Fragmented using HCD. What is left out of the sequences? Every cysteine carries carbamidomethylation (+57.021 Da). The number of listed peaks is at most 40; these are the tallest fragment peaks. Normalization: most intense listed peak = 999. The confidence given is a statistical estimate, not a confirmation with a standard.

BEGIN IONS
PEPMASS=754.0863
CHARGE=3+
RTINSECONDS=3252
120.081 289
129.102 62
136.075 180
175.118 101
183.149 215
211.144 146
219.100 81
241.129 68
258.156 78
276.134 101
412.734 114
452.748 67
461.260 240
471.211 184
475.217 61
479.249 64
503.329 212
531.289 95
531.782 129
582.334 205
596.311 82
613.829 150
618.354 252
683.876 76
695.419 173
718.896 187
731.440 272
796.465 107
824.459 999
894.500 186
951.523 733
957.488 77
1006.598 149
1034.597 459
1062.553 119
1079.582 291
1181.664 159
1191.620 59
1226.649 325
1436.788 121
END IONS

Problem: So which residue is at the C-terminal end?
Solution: It is arginine (R).

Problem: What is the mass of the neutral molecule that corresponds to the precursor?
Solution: First m/z − 1.00728, then × 3: 2259.237 Da.

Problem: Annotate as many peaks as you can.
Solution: 175.118 (y1) | 503.329 (y4) | 618.354 (y5) | 731.440 (y6) | 894.500 (y7) | 951.523 (y8) | 1079.582 (y9) | 1226.649 (y10) | 613.829 (y10^2+) | 1436.788 (y12) | 718.896 (y12^2+) | 258.156 (b2) | 582.334 (b5) | 695.419 (b6) | 824.459 (b7) | 412.734 (b7^2+) | 461.260 (b8^2+) | 1034.597 (b9) | 1181.664 (b10) | 683.876 (b12^2+) | 1062.553 (y9-17) | 531.289 (y9-18^2+) | 531.782 (y9-17^2+) | 241.129 (b2-17) | 452.748 (b8-17^2+) | 796.465 (a7) | 1006.598 (a9) | 183.149 (int(PI-28)) | 211.144 (int(PI)) | 276.134 (int(FQ)) | 120.081 (immonium F) | 136.075 (immonium Y)

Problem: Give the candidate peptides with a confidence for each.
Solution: {"TRPINLEPIFQGYIDSLKR": "almost certain"}

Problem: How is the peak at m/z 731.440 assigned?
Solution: m/z 731.440 = y6; the last 6 residues (IDSLKR), charge 1+.